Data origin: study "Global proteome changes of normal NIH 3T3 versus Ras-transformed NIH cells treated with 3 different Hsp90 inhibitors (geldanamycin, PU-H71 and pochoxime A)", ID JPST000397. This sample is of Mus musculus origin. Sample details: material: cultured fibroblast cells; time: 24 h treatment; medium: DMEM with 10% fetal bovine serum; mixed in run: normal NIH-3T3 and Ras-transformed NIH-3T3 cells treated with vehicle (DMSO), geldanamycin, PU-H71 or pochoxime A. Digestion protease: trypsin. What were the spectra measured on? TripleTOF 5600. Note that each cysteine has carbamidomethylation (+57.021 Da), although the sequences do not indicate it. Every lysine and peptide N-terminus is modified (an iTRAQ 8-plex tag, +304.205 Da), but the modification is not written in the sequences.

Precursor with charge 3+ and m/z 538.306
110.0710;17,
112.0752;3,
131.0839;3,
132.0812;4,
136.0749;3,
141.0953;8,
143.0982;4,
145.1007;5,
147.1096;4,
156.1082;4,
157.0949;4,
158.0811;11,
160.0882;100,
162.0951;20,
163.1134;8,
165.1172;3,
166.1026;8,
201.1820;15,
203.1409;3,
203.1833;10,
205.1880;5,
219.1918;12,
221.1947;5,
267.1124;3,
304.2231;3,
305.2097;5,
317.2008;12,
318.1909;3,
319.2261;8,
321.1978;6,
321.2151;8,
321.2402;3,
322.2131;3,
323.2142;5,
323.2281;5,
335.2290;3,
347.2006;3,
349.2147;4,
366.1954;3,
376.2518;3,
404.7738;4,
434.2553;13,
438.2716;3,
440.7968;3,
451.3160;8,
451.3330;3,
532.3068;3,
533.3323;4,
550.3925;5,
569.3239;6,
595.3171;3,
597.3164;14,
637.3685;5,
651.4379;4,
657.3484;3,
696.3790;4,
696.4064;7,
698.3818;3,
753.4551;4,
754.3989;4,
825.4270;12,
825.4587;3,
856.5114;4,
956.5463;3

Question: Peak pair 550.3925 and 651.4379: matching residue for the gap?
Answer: That is a gap of 101.0454, so it matches threonine (T) (residue mass 101.0477).

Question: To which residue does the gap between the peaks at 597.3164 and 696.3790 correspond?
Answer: The spacing comes out at 99.0626. That corresponds to valine (V), residue mass 99.0684.

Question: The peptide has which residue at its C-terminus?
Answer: Lysine (K)

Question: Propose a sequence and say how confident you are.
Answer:
1) EYVEHTVK: 99%

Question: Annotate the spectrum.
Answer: y1 +K (451.3160), y2 +V (550.3925), y3 +T (651.4379), b1 +E (434.2553), b2 +Y (597.3164), b3 +V (696.3790), b4 +E (825.4270), a2 (569.3239), precursor-18^3 (532.3068), immonium H (110.0710), immonium Y (136.0749), tag ion (305.2097)

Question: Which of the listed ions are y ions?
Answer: y1, y2 and y3.

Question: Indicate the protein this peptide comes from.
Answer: DnaJ homolog subfamily C member 8 (Dnajc8, Q6NZB0), residues 128 to 135.